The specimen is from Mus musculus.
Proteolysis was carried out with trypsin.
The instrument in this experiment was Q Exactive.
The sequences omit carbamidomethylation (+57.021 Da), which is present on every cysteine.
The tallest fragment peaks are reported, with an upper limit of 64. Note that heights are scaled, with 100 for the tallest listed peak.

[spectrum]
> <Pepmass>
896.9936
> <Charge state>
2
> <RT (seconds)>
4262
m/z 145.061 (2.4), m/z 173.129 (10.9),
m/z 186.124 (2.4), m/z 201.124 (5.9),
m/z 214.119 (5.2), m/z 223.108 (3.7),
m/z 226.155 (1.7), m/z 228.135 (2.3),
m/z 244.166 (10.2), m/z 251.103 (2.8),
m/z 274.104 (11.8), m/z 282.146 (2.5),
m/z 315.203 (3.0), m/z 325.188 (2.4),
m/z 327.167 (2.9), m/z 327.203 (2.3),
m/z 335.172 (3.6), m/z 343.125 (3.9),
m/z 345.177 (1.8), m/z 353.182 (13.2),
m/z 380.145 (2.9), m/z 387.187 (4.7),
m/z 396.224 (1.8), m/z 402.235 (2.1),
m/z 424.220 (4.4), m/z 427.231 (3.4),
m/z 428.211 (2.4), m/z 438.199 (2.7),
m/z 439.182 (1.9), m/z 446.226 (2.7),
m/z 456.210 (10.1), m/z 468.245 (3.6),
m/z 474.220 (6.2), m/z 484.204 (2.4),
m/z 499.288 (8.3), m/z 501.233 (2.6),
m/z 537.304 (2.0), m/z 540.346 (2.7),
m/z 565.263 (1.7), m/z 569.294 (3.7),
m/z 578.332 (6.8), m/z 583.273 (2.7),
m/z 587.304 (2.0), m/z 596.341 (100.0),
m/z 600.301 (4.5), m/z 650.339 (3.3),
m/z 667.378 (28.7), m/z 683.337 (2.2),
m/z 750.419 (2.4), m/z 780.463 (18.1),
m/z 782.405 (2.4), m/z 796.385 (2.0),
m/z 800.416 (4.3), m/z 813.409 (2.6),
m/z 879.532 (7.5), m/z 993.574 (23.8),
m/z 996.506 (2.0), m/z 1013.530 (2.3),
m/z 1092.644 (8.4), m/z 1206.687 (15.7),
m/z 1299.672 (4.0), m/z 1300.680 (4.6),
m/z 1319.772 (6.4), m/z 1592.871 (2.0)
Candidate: SISGEINVNVIAPPSAPK (prob. 0.99)
Formula: C79H133N21O26; Monoisotopic mass: 1791.9731 Da; Precursor error: -0.2 ppm; Explained intensity: 83%; Backbone bonds with an ion: 14 of 17; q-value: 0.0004; Protein match: Titin (Ttn, A2ASS6); Residues: 15264-15281; Order not shown by the fragments: S1-I2, S3-G4, P17-K18
Assigned peaks: 145.06 (int SG), 173.13 (a2), 186.12 (int NV-CO), 201.12 (b2), 214.12 (int NV), 226.16 (y2-H2O), 228.14 (int IN), 244.17 (y2), 274.10 (int SGE), 282.15 (int PPS), 315.20 (y3), 327.17 (b4-H2O), 327.20 (int INV), 345.18 (b4), 353.18 (int APPS), 387.19 (int ISGE), 402.24 (y4), 427.23 (int NVNV), 446.23 (a5), 456.21 (b5-H2O), 474.22 (b5), 499.29 (y5), 569.29 (b6-H2O), 578.33 (y6-H2O), 587.30 (b6), 596.34 (y6), 667.38 (y7), 683.34 (b7-H2O), 780.46 (y8), 782.41 (b8-H2O), 800.42 (b8), 879.53 (y9), 993.57 (y10), 996.51 (b10-NH3), 1013.53 (b10), 1092.64 (y11), 1206.69 (y12), 1319.77 (y13), 1592.87 (y16)